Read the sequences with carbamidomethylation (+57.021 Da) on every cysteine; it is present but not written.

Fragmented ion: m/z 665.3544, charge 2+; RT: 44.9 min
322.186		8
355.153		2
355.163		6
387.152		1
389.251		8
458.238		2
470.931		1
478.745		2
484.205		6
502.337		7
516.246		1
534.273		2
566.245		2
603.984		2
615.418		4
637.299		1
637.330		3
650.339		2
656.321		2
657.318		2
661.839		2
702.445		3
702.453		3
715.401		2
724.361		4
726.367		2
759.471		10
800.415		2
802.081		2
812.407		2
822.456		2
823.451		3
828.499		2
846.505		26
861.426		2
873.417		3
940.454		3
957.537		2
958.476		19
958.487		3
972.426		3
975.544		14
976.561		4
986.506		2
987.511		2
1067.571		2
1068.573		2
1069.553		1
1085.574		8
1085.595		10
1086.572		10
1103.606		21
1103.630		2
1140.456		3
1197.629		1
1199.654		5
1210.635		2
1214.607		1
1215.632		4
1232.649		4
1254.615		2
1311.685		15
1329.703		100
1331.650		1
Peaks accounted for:
* 355.163 = b3
* 387.152 = internal EQE
* 389.251 = y3
* 484.205 = b4
* 502.337 = y4
* 615.418 = y5
* 702.453 = y6
* 759.471 = y7
* 828.499 = y8-H2O
* 846.505 = y8
* 957.537 = y9-H2O
* 975.544 = y9
* 1085.595 = y10-H2O
* 1086.572 = y10-NH3
* 1103.606 = y10
* 1215.632 = y11-NH3
* 1232.649 = y11
* 1329.703 = parent
Hits:
1) PEQESGSLILTR | high, 99%
Elemental formula: C56H96N16O21 | Theoretical neutral mass: 1328.6936 Da | Matched intensity: 63% | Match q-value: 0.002

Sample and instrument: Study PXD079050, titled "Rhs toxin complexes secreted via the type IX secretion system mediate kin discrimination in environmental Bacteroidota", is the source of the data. The sample derives from Chryseobacterium nematophagum. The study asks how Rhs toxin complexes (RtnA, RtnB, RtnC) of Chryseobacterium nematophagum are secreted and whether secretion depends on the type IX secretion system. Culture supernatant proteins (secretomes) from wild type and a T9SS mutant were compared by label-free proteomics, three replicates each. The sample: material: culture supernatant (secreted proteins); time: overnight culture; extract: TCA precipitation. The protein sample was treated with trypsin for digestion. MS instrument: timsTOF HT.